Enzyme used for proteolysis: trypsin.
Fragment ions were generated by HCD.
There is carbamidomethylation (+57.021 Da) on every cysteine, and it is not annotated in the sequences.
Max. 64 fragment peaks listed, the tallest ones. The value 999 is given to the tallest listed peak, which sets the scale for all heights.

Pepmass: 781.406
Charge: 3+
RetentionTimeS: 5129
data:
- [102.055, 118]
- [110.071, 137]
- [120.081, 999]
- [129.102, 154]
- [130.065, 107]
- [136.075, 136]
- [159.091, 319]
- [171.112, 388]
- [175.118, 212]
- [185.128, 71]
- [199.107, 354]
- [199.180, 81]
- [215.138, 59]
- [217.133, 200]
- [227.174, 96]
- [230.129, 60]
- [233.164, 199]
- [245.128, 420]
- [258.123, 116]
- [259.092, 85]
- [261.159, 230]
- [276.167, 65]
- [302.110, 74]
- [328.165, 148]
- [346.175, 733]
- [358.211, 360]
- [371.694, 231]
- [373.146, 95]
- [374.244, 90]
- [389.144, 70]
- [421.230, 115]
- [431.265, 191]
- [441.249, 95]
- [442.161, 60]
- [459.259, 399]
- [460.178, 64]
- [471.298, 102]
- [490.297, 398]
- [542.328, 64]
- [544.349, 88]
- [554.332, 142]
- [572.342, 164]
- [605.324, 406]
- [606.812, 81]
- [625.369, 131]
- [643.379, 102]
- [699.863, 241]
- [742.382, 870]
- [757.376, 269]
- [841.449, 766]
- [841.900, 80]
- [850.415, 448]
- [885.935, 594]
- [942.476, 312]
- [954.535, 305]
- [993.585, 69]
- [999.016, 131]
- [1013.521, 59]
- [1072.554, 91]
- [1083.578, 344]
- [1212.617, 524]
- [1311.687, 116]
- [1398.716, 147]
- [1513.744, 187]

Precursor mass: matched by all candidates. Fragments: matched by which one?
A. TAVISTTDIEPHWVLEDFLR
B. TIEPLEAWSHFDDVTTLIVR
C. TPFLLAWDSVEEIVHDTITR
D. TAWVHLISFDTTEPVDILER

It is C, TPFLLAWDSVEEIVHDTITR.

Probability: 0.99
Fragment annotation: 102.055 = immonium E, 110.071 = immonium H, 120.081 = immonium F, 159.091 = immonium W, 171.112 = a2, 175.118 = y1, 185.128 = internal LA, 199.107 = b2, 199.180 = internal LL-28, 215.138 = internal TI, 217.133 = internal PF-28, 227.174 = internal LL, 230.129 = internal AW-28, 233.164 = internal FL-28, 245.128 = internal PF, 258.123 = internal AW, 259.092 = internal EE, 261.159 = internal FL, 276.167 = y2, 302.110 = internal WD, 328.165 = b3-18, 346.175 = b3, 358.211 = internal PFL, 371.694 = y6^2, 374.244 = internal FLL, 389.144 = internal WDS, 421.230 = y7^2, 431.265 = a4, 441.249 = b4-18, 459.259 = b4, 460.178 = internal AWDS, 471.298 = internal PFLL, 490.297 = y4, 542.328 = internal PFLLA, 544.349 = a5, 554.332 = b5-18, 572.342 = b5, 605.324 = y5, 606.812 = y10^2, 625.369 = b6-18, 643.379 = b6, 699.863 = y12^2, 742.382 = y6, 757.376 = y13^2, 841.449 = y7, 841.900 = y14-17^2, 850.415 = y14^2, 885.935 = y15^2, 942.476 = y16^2, 954.535 = y8, 999.016 = y17^2, 1072.554 = y18^2, 1083.578 = y9, 1212.617 = y10, 1311.687 = y11, 1398.716 = y12, 1513.744 = y13